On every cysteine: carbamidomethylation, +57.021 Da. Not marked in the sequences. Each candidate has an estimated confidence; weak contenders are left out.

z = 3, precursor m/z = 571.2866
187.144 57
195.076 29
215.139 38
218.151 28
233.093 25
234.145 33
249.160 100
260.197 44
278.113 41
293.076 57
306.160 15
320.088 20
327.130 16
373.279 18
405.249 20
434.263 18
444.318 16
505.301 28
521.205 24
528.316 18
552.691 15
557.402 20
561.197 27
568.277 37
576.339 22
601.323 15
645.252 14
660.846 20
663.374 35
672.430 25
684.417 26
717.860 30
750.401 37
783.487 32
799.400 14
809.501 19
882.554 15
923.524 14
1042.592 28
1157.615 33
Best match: NPDNANYNHDIALIK, firm
Modified residues: none
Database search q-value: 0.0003
Organism: Salmo salar
Order taken from the database: P2-D3, N4-Y7, I14-K15
Labelled peaks: [(187.14, "y3^2+"), (195.08, "b2-17"), (260.20, "y2"), (327.13, "b3"), (373.28, "y3"), (405.25, "y7^2+"), (444.32, "y4"), (557.40, "y5"), (672.43, "y6"), (799.40, "y14^2+"), (923.52, "y8")]

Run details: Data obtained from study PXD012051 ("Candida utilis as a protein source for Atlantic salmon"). This sample is of Salmo salar origin. Sample details: material: blood plasma. Proteolysis was carried out with trypsin. The instrument used was Q Exactive.